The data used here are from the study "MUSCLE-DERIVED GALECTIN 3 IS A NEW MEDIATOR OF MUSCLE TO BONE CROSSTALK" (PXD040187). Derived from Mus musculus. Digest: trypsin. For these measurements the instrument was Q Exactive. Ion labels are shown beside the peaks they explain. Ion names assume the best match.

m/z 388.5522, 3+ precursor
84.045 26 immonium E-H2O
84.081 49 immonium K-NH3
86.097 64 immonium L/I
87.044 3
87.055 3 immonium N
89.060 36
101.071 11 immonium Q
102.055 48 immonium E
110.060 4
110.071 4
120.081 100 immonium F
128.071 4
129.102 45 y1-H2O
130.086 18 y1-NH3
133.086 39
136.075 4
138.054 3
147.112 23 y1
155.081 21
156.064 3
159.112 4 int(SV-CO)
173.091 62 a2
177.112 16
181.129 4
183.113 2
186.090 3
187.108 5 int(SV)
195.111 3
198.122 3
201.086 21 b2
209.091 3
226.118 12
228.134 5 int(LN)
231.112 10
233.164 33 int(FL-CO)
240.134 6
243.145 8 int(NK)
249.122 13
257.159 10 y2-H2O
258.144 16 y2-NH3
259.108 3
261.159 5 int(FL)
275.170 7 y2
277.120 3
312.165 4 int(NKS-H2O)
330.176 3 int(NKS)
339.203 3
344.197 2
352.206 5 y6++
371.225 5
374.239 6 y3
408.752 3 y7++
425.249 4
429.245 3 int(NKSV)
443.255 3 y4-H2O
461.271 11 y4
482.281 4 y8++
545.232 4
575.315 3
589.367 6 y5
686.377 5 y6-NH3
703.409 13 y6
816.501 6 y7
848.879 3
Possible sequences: {"AEFLNKSVQK": "99%"}
Modifications: none
Backbone bonds with an ion: 8 of 9
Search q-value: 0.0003
Protein: Caldesmon 1 (Cald1, E9QA15)
Stretches of unproven order: A1-E2